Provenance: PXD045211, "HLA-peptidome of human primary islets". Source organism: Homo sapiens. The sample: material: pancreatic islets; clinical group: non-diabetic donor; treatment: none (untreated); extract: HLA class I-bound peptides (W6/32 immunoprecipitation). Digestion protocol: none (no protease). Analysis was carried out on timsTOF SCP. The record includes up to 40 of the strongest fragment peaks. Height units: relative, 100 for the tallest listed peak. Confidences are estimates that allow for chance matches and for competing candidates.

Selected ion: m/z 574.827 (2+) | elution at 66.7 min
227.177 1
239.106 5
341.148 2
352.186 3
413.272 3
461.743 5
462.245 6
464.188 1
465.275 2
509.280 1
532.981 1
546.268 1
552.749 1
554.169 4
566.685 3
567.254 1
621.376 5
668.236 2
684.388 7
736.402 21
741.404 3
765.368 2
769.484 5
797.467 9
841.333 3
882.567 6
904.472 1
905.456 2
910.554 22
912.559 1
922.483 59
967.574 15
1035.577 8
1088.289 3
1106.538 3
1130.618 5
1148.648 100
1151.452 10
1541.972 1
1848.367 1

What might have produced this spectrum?
#1 LLWDRILGY | confident, 99%

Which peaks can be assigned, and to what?
1148.648: p | 922.483: y7 | 910.554: b7 | 736.402: y6 | 967.574: b8 | 797.467: b6 | 1035.577: y8 | 684.388: b5 | 882.567: a7 | 621.376: y5 | 461.743: y7^2 | 769.484: a6 | 239.106: y2 | 352.186: y3 | 905.456: y7-NH3 | 465.275: y4 | 904.472: y7-H2O | 227.177: b2 | 509.280: y8-H2O^2

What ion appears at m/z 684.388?
The ion at m/z 684.388 is b5, corresponding to the first 5 residues (LLWDR), charge 1+.